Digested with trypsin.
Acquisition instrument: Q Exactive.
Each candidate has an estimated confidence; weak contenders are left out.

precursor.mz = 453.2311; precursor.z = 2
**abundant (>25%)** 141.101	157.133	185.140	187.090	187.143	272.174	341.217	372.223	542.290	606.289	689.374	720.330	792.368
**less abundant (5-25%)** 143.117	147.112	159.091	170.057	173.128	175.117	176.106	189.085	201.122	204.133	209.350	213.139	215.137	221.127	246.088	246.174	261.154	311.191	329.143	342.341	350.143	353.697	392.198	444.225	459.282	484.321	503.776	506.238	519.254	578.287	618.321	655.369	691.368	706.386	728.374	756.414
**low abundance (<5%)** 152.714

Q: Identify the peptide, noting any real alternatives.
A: LWSM(+15.99)PAGK
Assignment confidence: confident

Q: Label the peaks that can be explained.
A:
147.112,y1
159.091,immonium W
204.133,y2
272.174,a2
372.223,y4
444.225,parent-H2O 2+
519.254,y5
542.290,y6-CH4SO
606.289,y6
728.374,y7-CH4SO
792.368,y7